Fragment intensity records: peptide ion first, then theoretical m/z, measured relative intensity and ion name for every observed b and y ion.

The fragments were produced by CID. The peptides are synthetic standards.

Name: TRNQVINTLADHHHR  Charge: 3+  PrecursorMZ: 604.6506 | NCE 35
175.12: I = 0.056 y1
225.12: I = 0.058 y3^2+
258.16: I = 0.063 b2
293.65: I = 0.390 y4^2+
300.17: I = 0.027 b5^2+
312.18: I = 0.193 y2
351.16: I = 0.033 y5^2+
372.20: I = 0.024 b3
386.68: I = 0.052 y6^2+
443.23: I = 0.074 y7^2+
449.24: I = 0.289 y3
464.25: I = 0.149 b8^2+
493.75: I = 0.084 y8^2+
500.26: I = 0.108 b4
520.80: I = 0.112 b9^2+
550.77: I = 0.237 y9^2+
556.31: I = 0.116 b10^2+
586.30: I = 1.000 y4
599.33: I = 0.543 b5
613.83: I = 0.016 b11^2+
656.85: I = 0.056 y11^2+
682.36: I = 0.171 b12^2+
701.32: I = 0.201 y5
712.41: I = 0.207 b6
720.88: I = 0.029 y12^2+
750.89: I = 0.281 b13^2+
772.36: I = 0.543 y6
777.90: I = 0.159 y13^2+
819.42: I = 0.216 b14^2+
826.45: I = 0.136 b7
885.44: I = 0.078 y7
927.50: I = 0.122 b8
986.49: I = 0.046 y8
1040.58: I = 0.058 b9
1100.53: I = 0.031 y9
1111.62: I = 0.031 b10
1213.62: I = 0.006 y10
1226.65: I = 0.236 b11
1363.71: I = 0.012 b12

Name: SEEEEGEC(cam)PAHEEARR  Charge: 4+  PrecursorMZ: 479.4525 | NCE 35
166.11: I = 0.004 y2^2+
175.12: I = 0.043 y1
201.63: I = 0.284 y3^2+
217.08: I = 0.875 b2
220.79: I = 0.004 y5^3+
266.15: I = 0.030 y4^2+
266.47: I = 0.030 y6^3+
290.15: I = 0.024 y7^3+
322.50: I = 0.177 y8^3+
330.67: I = 0.050 y5^2+
331.22: I = 0.050 y2
346.12: I = 0.158 b3
375.85: I = 0.676 y9^3+
399.20: I = 0.170 y6^2+
402.26: I = 0.025 y3
418.86: I = 0.024 y10^3+
434.72: I = 0.397 y7^2+
437.87: I = 1.000 y11^3+
475.17: I = 0.085 b4
483.25: I = 0.258 y8^2+
523.90: I = 0.308 y13^3+
531.30: I = 0.007 y4
563.26: I = 0.778 y9^2+
580.90: I = 0.050 b15^3+
604.21: I = 0.385 b5
609.92: I = 0.062 y15^3+
627.79: I = 0.106 y10^2+
628.23: I = 0.106 b11^2+
656.30: I = 0.380 y11^2+
660.34: I = 0.005 y5
661.23: I = 0.057 b6
720.82: I = 0.362 y12^2+
757.27: I = 0.131 b13^2+
785.34: I = 0.010 y13^2+
790.27: I = 0.111 b7
792.79: I = 0.003 b14^2+
797.40: I = 0.003 y6
868.44: I = 0.003 y7
914.38: I = 0.003 y15^2+
950.30: I = 0.015 b8
1255.45: I = 0.002 b11

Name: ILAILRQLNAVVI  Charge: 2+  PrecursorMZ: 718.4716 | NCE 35
227.18: I = 0.003 b2
231.17: I = 0.053 y2
298.21: I = 0.007 b3
330.24: I = 0.020 y3
401.28: I = 0.013 y4
404.77: I = 0.001 b7^2+
411.30: I = 0.009 b4
461.32: I = 0.004 b8^2+
513.33: I = 0.002 y9^2+
515.32: I = 0.019 y5
518.34: I = 0.025 b9^2+
524.38: I = 0.011 b5
553.86: I = 0.453 b10^2+
569.87: I = 0.005 y10^2+
603.39: I = 0.657 b11^2+
628.40: I = 0.007 y6
652.92: I = 1.000 b12^2+
661.93: I = 0.018 y12^2+
680.48: I = 0.023 b6
756.46: I = 0.009 y7
808.54: I = 0.016 b7
912.56: I = 0.015 y8
921.62: I = 0.109 b8
1025.65: I = 0.011 y9
1035.67: I = 0.064 b9
1106.70: I = 0.142 b10
1138.73: I = 0.005 y10
1205.77: I = 0.292 b11
1209.77: I = 0.005 y11
1304.84: I = 0.005 b12
1322.85: I = 0.001 y12

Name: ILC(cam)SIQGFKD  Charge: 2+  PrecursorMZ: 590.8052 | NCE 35
227.18: I = 0.179 b2
262.14: I = 0.264 y2
354.19: I = 0.002 y6^2+
387.21: I = 0.182 b3
409.21: I = 0.094 y3
466.23: I = 0.268 y4
474.24: I = 0.042 b4
477.72: I = 0.513 y8^2+
524.29: I = 0.092 b9^2+
534.26: I = 0.214 y9^2+
587.32: I = 0.001 b5
594.29: I = 0.018 y5
707.37: I = 0.067 y6
715.38: I = 0.161 b6
772.40: I = 0.034 b7
794.40: I = 0.381 y7
919.47: I = 0.514 b8
954.43: I = 1.000 y8
1047.57: I = 0.010 b9
1067.52: I = 0.056 y9